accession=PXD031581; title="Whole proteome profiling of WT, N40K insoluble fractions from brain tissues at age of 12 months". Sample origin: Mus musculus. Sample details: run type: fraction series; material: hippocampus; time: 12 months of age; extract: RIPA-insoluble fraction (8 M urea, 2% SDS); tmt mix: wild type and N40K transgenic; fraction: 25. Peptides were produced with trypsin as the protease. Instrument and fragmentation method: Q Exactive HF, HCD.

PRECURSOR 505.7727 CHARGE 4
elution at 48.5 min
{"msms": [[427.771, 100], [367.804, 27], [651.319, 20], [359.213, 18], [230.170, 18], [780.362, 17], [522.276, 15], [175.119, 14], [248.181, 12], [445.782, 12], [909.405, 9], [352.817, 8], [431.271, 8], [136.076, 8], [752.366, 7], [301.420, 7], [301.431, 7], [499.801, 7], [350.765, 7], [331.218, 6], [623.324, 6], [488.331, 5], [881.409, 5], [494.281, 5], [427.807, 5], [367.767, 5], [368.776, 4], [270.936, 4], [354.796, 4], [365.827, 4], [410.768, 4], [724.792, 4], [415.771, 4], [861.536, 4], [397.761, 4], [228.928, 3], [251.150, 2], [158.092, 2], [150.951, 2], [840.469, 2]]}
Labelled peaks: y1 (175.119), y5 (861.536), y5++ (431.271), y6++ (499.801), b1 (359.213), b2 (522.276), b3 (651.319), b4 (780.362), b5 (909.405), y1-NH3 (158.092), a2 (494.281), a3 (623.324), a4 (752.366), a5 (881.409), imm(Y) (136.076), intact tag (230.170)
Suggested sequence: [TMT6plex]-EYEEEIHSLK[TMT6plex]ER
How sure: near certain
Theoretical neutral mass: 2019.0679 Da
Mass error: -3.1 ppm
Bonds covered: 8 of 11
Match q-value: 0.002
Species: Mus musculus